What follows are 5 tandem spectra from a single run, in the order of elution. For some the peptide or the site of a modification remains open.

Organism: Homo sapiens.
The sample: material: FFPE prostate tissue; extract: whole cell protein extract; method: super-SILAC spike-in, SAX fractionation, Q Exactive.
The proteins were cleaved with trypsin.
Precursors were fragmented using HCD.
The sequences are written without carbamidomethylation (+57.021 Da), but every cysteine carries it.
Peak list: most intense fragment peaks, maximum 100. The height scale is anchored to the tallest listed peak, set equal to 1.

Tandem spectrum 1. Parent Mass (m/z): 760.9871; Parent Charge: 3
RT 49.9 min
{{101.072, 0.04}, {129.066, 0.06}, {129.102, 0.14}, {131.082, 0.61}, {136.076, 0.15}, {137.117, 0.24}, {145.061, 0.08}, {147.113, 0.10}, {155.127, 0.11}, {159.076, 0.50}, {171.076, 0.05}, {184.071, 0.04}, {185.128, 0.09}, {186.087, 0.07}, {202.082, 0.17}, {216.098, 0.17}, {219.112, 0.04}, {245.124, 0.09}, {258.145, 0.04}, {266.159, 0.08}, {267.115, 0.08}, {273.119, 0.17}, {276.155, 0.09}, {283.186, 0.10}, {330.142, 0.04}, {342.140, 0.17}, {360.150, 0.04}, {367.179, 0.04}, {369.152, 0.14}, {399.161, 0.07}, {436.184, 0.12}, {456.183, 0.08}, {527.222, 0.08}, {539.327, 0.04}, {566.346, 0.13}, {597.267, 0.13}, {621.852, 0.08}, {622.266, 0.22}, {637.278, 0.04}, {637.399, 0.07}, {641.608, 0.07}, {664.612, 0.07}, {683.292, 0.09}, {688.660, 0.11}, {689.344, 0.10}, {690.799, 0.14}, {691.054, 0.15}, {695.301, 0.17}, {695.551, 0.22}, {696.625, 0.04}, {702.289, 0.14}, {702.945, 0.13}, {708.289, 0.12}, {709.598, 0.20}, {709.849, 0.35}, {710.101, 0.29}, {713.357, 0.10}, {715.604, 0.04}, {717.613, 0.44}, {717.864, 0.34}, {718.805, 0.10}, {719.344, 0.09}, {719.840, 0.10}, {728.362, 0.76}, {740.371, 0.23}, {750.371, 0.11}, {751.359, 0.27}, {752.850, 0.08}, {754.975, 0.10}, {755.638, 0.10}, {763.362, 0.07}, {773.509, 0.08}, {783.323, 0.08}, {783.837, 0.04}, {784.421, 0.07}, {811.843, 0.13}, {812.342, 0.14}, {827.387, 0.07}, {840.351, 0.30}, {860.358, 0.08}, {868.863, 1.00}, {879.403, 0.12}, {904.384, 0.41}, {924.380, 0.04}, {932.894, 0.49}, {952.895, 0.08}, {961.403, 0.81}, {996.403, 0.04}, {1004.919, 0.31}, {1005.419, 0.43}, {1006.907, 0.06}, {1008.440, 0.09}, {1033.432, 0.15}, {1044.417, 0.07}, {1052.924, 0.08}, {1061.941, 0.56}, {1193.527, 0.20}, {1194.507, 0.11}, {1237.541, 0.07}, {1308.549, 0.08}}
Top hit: SAGGSGGAGGGEQN(deam)GQEEKWCEK
Assignment confidence: very strong, 98%
What each peak is: Q immonium at 101.072 | int. AG at 129.066 | y1-18 at 129.102 | a2 at 131.082 | int. GS at 145.061 | y1 at 147.113 | b2 at 159.076 | int. GGS-18 at 184.071 | int. GQ at 186.087 | int. GGS at 202.082 | b3 at 216.098 | a4 at 245.124 | y2-18 at 258.145 | b4 at 273.119 | y2 at 276.155 | b5-18 at 342.140 | b5 at 360.150 | b6-18 at 399.161 | y3 at 436.184 | b7-18 at 456.183 | b8-18 at 527.222 | y9^2 at 597.267 | y4 at 622.266 | y11^2 at 718.805 | precursor-18^3 at 754.975 | y12^2 at 783.323 | y13^2 at 811.843 | y13^2 iso1 at 812.342 | y14^2 at 840.351 | y15-17^2 at 860.358 | y15^2 at 868.863 | y6 at 879.403 | y16^2 at 904.384 | y17-17^2 at 924.380 | y17^2 at 932.894 | y18-17^2 at 952.895 | y18^2 at 961.403 | y19-17^2 at 996.403 | y19^2 at 1004.919 | y19^2 iso1 at 1005.419 | y7 at 1008.440 | y20^2 at 1033.432 | y21-18^2 at 1052.924 | y21^2 at 1061.941 | y9 at 1193.527 | y10 at 1308.549

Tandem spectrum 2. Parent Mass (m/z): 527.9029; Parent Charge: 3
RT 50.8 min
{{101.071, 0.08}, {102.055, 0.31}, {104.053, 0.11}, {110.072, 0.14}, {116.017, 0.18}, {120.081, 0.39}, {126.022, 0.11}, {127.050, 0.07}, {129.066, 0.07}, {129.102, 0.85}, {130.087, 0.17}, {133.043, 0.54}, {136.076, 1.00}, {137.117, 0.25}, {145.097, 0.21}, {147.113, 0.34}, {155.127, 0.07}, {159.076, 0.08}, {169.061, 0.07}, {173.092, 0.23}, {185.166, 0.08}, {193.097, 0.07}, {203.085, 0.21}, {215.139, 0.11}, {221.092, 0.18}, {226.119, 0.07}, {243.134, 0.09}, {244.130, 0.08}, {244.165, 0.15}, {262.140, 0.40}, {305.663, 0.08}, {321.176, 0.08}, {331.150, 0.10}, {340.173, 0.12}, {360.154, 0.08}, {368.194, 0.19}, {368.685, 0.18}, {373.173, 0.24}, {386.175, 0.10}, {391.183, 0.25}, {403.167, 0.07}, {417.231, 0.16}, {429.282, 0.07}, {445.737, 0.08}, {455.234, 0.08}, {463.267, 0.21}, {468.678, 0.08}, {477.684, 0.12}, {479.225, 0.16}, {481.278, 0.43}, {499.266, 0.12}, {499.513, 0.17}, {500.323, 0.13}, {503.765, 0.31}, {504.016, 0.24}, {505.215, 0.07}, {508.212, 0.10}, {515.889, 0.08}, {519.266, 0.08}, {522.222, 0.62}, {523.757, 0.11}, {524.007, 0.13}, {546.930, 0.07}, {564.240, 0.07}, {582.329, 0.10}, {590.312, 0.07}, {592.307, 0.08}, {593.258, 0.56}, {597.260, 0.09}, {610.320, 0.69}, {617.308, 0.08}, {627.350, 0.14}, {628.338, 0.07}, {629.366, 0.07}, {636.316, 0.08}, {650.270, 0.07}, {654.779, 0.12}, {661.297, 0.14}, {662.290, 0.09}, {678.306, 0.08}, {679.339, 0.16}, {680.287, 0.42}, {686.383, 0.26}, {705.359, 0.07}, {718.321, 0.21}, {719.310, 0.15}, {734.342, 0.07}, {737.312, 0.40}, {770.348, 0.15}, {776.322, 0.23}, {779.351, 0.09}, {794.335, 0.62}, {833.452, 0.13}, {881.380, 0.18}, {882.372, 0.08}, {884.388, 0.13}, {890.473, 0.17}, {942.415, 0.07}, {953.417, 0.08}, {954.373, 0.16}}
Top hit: EGAKLECGGSAMEDK
Assignment confidence: very strong, 99%
What each peak is: int. GA-28 at 101.071 | a1 at 102.055 | M immonium at 104.053 | int. GA at 129.066 | y1-18 at 129.102 | y1-17 at 130.087 | C(cam) immonium at 133.043 | y1 at 147.113 | a2 at 159.076 | b2-18 at 169.061 | int. AM at 203.085 | int. LE-28 at 215.139 | int. LE at 243.134 | y2-18 at 244.130 | y2 at 262.140 | b6-18^2 at 305.663 | y7-18^2 at 360.154 | b4-18 at 368.194 | y3-18 at 373.173 | b7-17^2 at 386.175 | y3 at 391.183 | int. LEC at 403.167 | y9-18^2 at 468.678 | y9^2 at 477.684 | b5-18 at 481.278 | y4 at 522.222 | y5 at 593.258 | b6-18 at 610.320 | y6 at 680.287 | y14-17^2 at 718.321 | y7-18 at 719.310 | y7 at 737.312 | b7-18 at 770.348 | y8-18 at 776.322 | y8 at 794.335 | b9-18 at 884.388 | y9 at 954.373

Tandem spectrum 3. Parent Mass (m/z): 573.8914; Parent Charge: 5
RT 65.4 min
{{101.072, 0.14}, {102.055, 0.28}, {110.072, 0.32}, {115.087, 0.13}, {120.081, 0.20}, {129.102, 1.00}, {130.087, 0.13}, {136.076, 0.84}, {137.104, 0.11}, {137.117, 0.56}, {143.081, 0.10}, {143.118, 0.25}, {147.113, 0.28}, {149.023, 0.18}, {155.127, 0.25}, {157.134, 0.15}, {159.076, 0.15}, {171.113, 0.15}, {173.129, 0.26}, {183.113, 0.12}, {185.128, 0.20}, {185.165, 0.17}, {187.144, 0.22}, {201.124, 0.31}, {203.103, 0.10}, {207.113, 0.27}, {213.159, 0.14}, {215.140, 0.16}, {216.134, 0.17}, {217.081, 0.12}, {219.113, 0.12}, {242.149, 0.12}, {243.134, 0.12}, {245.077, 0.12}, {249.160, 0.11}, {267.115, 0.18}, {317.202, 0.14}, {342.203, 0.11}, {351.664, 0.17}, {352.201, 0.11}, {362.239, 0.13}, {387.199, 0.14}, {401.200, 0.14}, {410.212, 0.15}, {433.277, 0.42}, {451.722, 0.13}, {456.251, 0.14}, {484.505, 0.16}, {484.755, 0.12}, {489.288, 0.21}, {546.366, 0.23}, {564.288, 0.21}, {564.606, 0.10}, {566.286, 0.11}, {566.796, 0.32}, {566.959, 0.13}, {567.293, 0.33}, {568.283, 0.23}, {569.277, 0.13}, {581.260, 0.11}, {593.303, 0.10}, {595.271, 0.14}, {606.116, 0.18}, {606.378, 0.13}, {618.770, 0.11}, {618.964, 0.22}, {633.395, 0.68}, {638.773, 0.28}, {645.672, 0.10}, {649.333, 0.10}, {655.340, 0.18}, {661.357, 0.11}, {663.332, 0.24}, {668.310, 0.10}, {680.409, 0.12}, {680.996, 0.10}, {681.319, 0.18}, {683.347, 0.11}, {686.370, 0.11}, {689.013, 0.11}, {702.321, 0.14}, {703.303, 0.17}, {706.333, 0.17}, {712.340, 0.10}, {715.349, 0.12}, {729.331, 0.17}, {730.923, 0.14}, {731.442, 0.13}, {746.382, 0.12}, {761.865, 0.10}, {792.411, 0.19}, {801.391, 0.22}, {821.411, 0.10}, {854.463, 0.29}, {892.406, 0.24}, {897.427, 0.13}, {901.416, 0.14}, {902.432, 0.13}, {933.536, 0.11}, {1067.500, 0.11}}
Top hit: SKGHYEVTGSDDETGKLQGSGVSLASKK
Assignment confidence: very strong, 99%
What each peak is: Q immonium at 101.072 | E immonium at 102.055 | H immonium at 110.072 | y1-18 at 129.102 | y1-17 at 130.087 | Y immonium at 136.076 | y1 at 147.113 | b2 at 216.134 | y6^2 at 317.202 | b6^2 at 351.664 | y3 at 362.239 | b7^2 at 401.200 | b4 at 410.212 | y4 at 433.277 | b8^2 at 451.722 | y5 at 546.366 | b11^2 at 581.260 | y6 at 633.395 | b12^2 at 638.773 | y20^3 at 655.340 | y14^2 at 680.409 | y21^3 at 689.013 | b6 at 702.321 | b13^2 at 703.303 | y15^2 at 730.923 | b7 at 801.391 | b8 at 902.432 | y10 at 933.536 | b21^2 at 1067.500

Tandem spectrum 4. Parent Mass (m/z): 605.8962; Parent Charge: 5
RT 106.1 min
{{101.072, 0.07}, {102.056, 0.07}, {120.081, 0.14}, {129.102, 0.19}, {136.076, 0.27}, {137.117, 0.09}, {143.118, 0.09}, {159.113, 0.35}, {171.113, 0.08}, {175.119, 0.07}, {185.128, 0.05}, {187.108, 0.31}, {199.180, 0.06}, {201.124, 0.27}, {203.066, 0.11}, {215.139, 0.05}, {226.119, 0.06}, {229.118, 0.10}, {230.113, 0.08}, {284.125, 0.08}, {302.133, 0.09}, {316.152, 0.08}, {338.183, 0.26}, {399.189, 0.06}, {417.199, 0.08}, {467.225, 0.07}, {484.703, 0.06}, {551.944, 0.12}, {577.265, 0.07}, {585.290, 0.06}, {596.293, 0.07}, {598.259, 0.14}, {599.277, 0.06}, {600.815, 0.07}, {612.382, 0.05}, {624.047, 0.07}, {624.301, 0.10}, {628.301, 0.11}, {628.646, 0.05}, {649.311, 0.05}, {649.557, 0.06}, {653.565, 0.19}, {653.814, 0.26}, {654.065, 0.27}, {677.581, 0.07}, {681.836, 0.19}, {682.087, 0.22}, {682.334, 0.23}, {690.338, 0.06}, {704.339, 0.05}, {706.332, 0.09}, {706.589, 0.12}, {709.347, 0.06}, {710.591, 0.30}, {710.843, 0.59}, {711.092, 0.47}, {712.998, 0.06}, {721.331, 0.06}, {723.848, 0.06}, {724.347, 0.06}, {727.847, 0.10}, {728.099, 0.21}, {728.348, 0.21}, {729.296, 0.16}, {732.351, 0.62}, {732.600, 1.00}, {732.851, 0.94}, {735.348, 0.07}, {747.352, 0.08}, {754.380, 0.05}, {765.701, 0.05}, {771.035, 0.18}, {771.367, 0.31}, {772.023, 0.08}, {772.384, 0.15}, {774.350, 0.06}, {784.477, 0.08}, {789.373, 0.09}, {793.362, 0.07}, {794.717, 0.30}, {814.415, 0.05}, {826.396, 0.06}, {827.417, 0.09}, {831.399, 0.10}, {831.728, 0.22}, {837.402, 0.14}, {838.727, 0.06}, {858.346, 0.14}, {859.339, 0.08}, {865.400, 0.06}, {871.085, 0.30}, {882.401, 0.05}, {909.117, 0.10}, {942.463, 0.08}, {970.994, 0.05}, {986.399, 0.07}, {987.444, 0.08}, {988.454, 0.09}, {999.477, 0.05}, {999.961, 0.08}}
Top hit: VSDLTQAANKN(deam)NDALRQAKQEMMEYR
Assignment confidence: weak, 40%
Lower-ranked matches: VSDLTQAANKNN(deam)DALRQAKQEMMEYR [very weak, 25%]; VSDLTQAAN(deam)KNNDALRQAKQEMMEYR [very weak, 15%]; VSDLTQ(deam)AANKNNDALRQAKQEMMEYR [very weak, 10%]
What each peak is, assuming the first: Q immonium at 101.072 | E immonium at 102.056 | Y immonium at 136.076 | a2 at 159.113 | y1 at 175.119 | b2 at 187.108 | b3-18 at 284.125 | b3 at 302.133 | int. SDL at 316.152 | y2 at 338.183 | int. SDLT at 417.199 | y3 at 467.225 | y7-18^2 at 484.703 | y13^3 at 551.944 | y4 at 598.259 | y15^3 at 628.301 | y17^3 at 709.347 | y5 at 729.296 | y11^2 at 735.348 | y18^3 at 747.352 | y19^3 at 771.035 | y19^3 iso1 at 771.367 | y20^3 at 794.717 | y13^2 at 827.417 | y21^3 at 837.402 | y6 at 858.346 | y22^3 at 871.085 | y7 at 986.399 | y16^2 at 999.477

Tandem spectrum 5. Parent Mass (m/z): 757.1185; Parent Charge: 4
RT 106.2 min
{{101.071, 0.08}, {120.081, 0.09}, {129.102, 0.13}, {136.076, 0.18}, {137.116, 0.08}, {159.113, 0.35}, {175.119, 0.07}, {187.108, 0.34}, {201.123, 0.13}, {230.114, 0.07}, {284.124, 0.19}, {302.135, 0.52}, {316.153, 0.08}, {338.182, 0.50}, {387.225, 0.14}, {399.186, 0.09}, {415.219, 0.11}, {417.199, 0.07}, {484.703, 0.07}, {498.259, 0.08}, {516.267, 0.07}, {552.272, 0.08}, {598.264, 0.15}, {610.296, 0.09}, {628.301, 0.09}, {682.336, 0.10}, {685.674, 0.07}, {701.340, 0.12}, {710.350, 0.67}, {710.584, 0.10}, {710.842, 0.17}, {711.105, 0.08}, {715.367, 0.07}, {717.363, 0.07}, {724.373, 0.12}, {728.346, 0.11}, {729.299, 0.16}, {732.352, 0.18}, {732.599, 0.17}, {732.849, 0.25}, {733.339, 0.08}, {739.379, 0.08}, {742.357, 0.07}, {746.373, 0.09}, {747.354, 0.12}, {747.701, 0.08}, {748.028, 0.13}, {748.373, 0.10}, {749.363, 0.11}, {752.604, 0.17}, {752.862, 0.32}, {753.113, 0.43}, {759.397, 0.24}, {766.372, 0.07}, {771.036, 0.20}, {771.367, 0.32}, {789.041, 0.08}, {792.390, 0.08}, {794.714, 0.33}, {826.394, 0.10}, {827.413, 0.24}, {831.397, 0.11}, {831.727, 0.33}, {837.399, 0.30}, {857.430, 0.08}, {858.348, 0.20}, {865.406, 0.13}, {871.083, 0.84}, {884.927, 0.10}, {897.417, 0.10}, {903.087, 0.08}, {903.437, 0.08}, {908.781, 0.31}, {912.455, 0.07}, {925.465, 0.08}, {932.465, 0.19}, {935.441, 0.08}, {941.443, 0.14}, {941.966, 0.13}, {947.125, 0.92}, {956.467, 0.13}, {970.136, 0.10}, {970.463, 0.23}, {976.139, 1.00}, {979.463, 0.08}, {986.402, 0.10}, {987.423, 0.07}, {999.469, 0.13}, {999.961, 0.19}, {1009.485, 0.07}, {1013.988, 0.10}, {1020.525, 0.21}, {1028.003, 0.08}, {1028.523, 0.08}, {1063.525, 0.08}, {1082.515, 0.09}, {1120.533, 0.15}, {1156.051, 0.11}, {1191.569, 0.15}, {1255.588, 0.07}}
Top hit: VSDLTQAANKN(deam)NDALRQAKQEMMEYR
Assignment confidence: weak, 50%
Lower-ranked matches: VSDLTQAANKNN(deam)DALRQAKQEMMEYR [weak, 45%]
What each peak is, assuming the first: Q immonium at 101.071 | Y immonium at 136.076 | a2 at 159.113 | y1 at 175.119 | b2 at 187.108 | int. TQ at 230.114 | b3-18 at 284.124 | b3 at 302.135 | int. SDL at 316.153 | y2 at 338.182 | a4 at 387.225 | b4 at 415.219 | int. SDLT at 417.199 | y7-18^2 at 484.703 | b5-18 at 498.259 | b5 at 516.267 | y4 at 598.264 | y15^3 at 628.301 | b7 at 715.367 | y5 at 729.299 | y25^4 at 732.352 | y25^4 iso1 at 732.599 | y25^4 iso2 at 732.849 | y18^3 at 747.354 | precursor-17^4 at 752.862 | precursor-17^4 iso1 at 753.113 | y19^3 at 771.036 | y19^3 iso1 at 771.367 | y20^3 at 794.714 | y13^2 at 827.413 | y21^3 at 837.399 | y6 at 858.348 | y22^3 at 871.083 | y14^2 at 884.927 | y23^3 at 908.781 | b17-17^2 at 912.455 | y24^3 at 947.125 | y25^3 at 976.139 | y7 at 986.402 | y16^2 at 999.469 | b19^2 at 1020.525 | y18^2 at 1120.533 | y19^2 at 1156.051 | y20^2 at 1191.569 | y21^2 at 1255.588